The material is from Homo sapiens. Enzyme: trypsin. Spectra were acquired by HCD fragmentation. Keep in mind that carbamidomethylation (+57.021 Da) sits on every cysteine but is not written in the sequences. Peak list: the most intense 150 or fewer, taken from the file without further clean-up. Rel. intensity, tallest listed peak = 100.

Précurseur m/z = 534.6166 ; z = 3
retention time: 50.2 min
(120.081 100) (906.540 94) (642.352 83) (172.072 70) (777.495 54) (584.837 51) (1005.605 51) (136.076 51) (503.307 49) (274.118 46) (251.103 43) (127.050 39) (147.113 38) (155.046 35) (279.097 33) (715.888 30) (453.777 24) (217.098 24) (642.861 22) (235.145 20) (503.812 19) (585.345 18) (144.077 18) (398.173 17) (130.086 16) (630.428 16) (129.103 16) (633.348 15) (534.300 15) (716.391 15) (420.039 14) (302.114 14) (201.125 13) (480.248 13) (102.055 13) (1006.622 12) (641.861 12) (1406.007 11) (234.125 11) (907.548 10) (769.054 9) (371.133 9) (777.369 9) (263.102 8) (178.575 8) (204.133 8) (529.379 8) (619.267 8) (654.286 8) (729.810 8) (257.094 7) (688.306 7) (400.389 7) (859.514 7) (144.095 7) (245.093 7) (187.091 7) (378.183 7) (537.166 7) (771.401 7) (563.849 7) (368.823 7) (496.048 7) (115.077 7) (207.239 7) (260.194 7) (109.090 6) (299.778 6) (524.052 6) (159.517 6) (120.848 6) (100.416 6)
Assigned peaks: immonium E 102.055; immonium F 120.081; y1-H2O 129.103; y1-NH3 130.086; immonium Y 136.076; a2 144.077; y1 147.113; b2-NH3 155.046; b2 172.072; int. N[Deamidated]Y-CO 251.103; y2 260.194; int. FN[Deamidated] 263.102; int. N[Deamidated]Y 279.097; b3-NH3 302.114; y7^2 453.777; y8^2 503.307; y8^2 iso1 503.812; y4 529.379; y9^2 584.837; y5 630.428; y10-H2O^2 633.348; y10^2 642.352; y11^2 715.888; y11^2 iso1 716.391; y6 777.495; y7 906.540; y7 iso1 907.548; y8 1005.605
Plausible peptides:
- GNFN[Deamidated]YVEFTRILK, 99%
Modifications: deamidation on N4
Formula: C75H112N18O21
Calculated monoisotopic mass: 1600.8249 Da
Share of listed intensity explained: 66%
Bonds covered: 10 of 12